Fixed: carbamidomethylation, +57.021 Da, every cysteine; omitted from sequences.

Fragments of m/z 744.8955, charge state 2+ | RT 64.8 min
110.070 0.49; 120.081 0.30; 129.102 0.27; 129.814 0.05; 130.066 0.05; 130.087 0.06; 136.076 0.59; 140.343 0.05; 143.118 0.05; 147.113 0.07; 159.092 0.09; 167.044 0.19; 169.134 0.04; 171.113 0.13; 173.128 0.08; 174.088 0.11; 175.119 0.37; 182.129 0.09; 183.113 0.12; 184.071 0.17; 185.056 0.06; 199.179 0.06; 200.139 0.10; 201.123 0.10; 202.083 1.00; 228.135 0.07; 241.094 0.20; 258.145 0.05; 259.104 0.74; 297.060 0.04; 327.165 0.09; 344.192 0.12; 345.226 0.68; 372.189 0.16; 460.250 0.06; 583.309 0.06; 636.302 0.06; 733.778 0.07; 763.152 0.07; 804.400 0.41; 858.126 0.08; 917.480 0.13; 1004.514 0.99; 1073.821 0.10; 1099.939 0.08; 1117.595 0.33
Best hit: NSGLISLGTWDGIR
Estimated confidence: high, 99%
Molecular formula: C65H105N19O21; Calculated mass: 1487.7732 Da; Mass error: +2.2 ppm; Matched intensity: 66%; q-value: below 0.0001; Measured neutral mass: 1487.776 Da
Annotated peaks:
- int. GL-CO, 143.118
- immonium W, 159.092
- int. GL, 171.113
- int. IS-CO, 173.128
- a2, 174.088
- y1, 175.119
- int. IS-H2O, 183.113
- b2-H2O, 184.071
- b2-NH3, 185.056
- int. IS, 201.123
- b2, 202.083
- b3-H2O, 241.094
- int. SGL, 258.145
- b3, 259.104
- a4, 344.192
- y3, 345.226
- b4, 372.189
- y4, 460.250
- y7, 804.400
- y8, 917.480
- y9, 1004.514
- y10, 1117.595

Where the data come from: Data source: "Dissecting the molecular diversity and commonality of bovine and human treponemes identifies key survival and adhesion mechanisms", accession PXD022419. Conditions of this sample: material: cell pellet. Protein cleavage by trypsin. Instrument used: Q Exactive.